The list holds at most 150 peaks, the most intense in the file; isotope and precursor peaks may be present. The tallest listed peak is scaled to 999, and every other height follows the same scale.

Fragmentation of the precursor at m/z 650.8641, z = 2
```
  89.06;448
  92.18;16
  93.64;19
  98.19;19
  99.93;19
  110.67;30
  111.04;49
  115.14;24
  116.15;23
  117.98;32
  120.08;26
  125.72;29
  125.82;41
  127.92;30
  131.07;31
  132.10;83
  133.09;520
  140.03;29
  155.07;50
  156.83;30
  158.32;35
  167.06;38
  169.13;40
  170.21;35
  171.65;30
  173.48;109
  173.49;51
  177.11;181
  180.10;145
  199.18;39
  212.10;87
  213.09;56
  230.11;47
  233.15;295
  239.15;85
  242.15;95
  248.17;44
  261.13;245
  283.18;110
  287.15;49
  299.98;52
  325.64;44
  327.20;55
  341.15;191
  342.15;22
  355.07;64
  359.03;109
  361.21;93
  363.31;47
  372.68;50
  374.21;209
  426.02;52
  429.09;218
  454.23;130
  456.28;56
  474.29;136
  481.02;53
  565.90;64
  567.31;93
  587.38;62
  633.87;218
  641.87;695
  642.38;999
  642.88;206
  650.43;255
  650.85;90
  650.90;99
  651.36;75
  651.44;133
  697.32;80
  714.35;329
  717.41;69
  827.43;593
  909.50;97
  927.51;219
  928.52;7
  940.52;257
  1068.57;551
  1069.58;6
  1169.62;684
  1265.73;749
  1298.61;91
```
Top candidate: IM[+15.9949]IPNEILQTL [secure]
Chemical formula: C58H101N13O18S
Calculated monoisotopic mass: 1299.7108 Da
Matched intensity: 40%
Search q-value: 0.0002
Precursor neutral mass: 1299.714 Da
Matched peaks: [(132.10, "y1"), (233.15, "y2"), (361.21, "y3"), (474.29, "y4"), (587.38, "y5"), (927.51, "y8"), (261.13, "b2"), (374.21, "b3"), (714.35, "b6"), (827.43, "b7"), (940.52, "b8"), (1068.57, "b9"), (1169.62, "b10"), (456.28, "y4-H2O"), (909.50, "y8-H2O"), (697.32, "b6-NH3"), (212.10, "internal PN"), (230.11, "internal QT"), (242.15, "internal LQ"), (341.15, "internal PNE"), (454.23, "internal IPNE"), (567.31, "internal PNEIL"), (342.15, "internal PNE M+1"), (928.52, "y8 M+1"), (1069.58, "b9 M+1")]

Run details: The origin of the sample is Homo sapiens. Recorded for this sample: run type: fraction series; strain: SK-N-MC expressing HLA-A*02:01; material: cells; health: Ewing sarcoma; treatment: untreated; extract: HLA class I peptides (bb7.2 immunoprecipitation); fraction: 4. The samples were not digested with a protease. The mass spectrometer used for acquisition was Orbitrap Fusion.